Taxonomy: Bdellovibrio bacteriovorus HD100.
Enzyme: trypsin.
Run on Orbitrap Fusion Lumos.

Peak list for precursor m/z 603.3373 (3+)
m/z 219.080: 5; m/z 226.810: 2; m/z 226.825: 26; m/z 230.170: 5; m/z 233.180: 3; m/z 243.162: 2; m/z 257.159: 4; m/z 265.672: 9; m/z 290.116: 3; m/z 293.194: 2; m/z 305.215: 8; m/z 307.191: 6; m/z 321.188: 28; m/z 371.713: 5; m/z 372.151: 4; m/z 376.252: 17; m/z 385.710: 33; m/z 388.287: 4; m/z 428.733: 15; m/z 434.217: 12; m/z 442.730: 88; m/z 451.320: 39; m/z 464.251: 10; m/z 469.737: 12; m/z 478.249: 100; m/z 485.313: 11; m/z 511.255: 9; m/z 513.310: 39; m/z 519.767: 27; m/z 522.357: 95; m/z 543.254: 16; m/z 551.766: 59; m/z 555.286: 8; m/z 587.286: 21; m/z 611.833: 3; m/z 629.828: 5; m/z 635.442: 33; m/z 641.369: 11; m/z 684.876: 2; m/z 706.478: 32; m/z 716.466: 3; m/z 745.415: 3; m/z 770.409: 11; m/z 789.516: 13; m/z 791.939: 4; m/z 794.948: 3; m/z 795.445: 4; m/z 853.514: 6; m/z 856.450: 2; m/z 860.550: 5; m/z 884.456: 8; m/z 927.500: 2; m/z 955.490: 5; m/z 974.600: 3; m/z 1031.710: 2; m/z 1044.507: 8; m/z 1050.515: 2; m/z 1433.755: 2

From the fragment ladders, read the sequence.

The uncharged mass of the precursor at m/z 603.3373 (3+) is 1806.990 Da.

y series | from C-terminus | start H2O + H+ (19.018):
y1 451.320: +432.302 = K(+304.21)
y2 522.357: +71.037 = A
y3 635.442: +113.085 = L/I
y4 706.478: +71.036 = A
y5 853.514: +147.036 = M(+15.99)
Last y -> MH+ (whole peptide): 954.48 = a gap (residues unknown)

b-ion series, N-terminus onward, starting at 1.007 (a proton):
b1 376.252: +375.245 = A with the terminal +304.21
b2 513.310: +137.058 = H
b3 641.369: +128.059 = Q
b4 770.409: +129.040 = E
b5 884.456: +114.047 = N
b6 955.490: +71.034 = A

The peptide in the match is [TMTpro]-AHQENAM[Oxidation]AIAK[TMTpro], at 1806.991 Da by calculation. Telling L from I takes more than these masses.

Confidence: 99%
Annotated peaks:
219.08,int. AM[Oxidation]
257.16,b2++
290.12,int. AM[Oxidation]A
305.22,whole tag
321.19,b3++
372.15,int. QEN
376.25,b1+
385.71,b4++
434.22,b5-NH3++
442.73,b5++
451.32,y1+
469.74,b6-NH3++
478.25,b6++
485.31,a2+
513.31,b2+
522.36,y2+
543.25,b7-NH3++
551.77,b7++
587.29,b8++
635.44,y3+
641.37,b3+
706.48,y4+
770.41,b4+
789.52,y5-CH4SO+
853.51,y5+
860.55,y6-CH4SO+
884.46,b5+
927.50,a6+
955.49,b6+
974.60,y7-CH4SO+